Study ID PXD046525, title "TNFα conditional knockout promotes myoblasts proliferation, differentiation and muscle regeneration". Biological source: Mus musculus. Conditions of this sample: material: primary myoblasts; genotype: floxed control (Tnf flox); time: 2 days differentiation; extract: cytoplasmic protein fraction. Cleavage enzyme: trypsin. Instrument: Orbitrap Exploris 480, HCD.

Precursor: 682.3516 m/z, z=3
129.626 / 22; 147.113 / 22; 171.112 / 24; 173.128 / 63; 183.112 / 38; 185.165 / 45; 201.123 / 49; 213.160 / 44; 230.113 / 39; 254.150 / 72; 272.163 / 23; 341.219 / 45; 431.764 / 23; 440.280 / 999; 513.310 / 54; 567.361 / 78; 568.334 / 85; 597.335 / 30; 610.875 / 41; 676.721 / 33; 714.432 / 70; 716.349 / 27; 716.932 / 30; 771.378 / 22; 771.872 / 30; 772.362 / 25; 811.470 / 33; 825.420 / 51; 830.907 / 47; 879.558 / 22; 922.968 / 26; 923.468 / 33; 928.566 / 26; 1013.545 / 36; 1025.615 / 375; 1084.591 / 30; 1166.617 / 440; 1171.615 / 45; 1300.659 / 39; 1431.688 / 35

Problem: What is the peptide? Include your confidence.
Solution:
* VTALTQMESACVTIHEALK, probability 99%

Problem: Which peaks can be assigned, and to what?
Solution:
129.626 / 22 [unknown]; 147.113 / 22 [y1]; 171.112 / 24 [unknown]; 173.128 / 63 [a2]; 183.112 / 38 [b2-H2O]; 185.165 / 45 [unknown]; 201.123 / 49 [b2]; 213.160 / 44 [unknown]; 230.113 / 39 [unknown]; 254.150 / 72 [b3-H2O]; 272.163 / 23 [b3]; 341.219 / 45 [unknown]; 431.764 / 23 [unknown]; 440.280 / 999 [unknown]; 513.310 / 54 [unknown]; 567.361 / 78 [unknown]; 568.334 / 85 [unknown]; 597.335 / 30 [y5]; 610.875 / 41 [unknown]; 676.721 / 33 [unknown]; 714.432 / 70 [unknown]; 716.349 / 27 [y13(2+)]; 716.932 / 30 [unknown]; 771.378 / 22 [y14-H2O(2+)]; 771.872 / 30 [y14-NH3(2+)]; 772.362 / 25 [unknown]; 811.470 / 33 [y7]; 825.420 / 51 [unknown]; 830.907 / 47 [y15(2+)]; 879.558 / 22 [unknown]; 922.968 / 26 [y17(2+)]; 923.468 / 33 [y17(2+) iso1]; 928.566 / 26 [unknown]; 1013.545 / 36 [y9]; 1025.615 / 375 [unknown]; 1084.591 / 30 [y10]; 1166.617 / 440 [unknown]; 1171.615 / 45 [y11]; 1300.659 / 39 [y12]; 1431.688 / 35 [y13]

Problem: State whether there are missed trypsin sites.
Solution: None present.

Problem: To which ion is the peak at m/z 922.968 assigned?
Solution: mz=922.968; ion=y17(2+); description=the last 17 residues (ALTQMESACVTIHEALK), charge 2+

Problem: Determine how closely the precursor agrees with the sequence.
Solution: The theoretical m/z is 682.3517, which gives an error of -0.2 ppm.

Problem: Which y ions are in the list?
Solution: y1, y5, y7, y9, y10, y11, y12, y13, y15 and y17.